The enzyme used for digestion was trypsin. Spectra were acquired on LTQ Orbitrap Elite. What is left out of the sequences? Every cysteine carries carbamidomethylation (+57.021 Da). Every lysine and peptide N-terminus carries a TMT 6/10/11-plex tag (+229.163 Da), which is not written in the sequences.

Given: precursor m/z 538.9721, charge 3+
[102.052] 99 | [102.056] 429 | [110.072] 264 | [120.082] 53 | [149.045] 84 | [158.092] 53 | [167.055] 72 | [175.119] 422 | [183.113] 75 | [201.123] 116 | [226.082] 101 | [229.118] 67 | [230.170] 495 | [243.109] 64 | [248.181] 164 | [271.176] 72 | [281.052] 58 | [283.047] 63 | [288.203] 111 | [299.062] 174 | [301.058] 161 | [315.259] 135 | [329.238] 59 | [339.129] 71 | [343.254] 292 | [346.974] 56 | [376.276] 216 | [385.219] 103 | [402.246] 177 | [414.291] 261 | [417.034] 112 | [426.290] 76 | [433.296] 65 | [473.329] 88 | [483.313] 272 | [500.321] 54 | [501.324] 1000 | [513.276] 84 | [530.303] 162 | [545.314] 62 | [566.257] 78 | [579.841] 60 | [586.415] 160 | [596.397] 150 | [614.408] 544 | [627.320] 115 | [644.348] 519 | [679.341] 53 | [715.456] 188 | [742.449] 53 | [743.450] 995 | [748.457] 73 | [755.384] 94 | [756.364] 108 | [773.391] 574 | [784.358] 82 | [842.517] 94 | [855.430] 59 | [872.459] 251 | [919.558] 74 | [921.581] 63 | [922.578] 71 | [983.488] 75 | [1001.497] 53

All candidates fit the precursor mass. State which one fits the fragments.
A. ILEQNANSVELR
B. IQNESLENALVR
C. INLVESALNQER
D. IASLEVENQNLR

D.

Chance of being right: 0.99
Peak labels:
501.324: b3
743.450: b5
773.391: y6
614.408: b4
644.348: y5
230.170: tag ion
102.056: imm E
175.119: y1
343.254: b1
483.313: b3-H2O
414.291: b2
872.459: y7
715.456: a5
402.246: y3
530.303: y4
586.415: a4
596.397: b4-H2O
315.259: a1
201.123: int SL
627.320: y5-NH3
288.203: y2
756.364: y6-NH3
385.219: y3-NH3
842.517: b6
755.384: y6-H2O
473.329: a3
513.276: y4-NH3
983.488: y8-H2O
183.113: int SL-H2O
271.176: y2-NH3
229.118: int EV
243.109: int NQ
855.430: y7-NH3
1001.497: y8
158.092: y1-NH3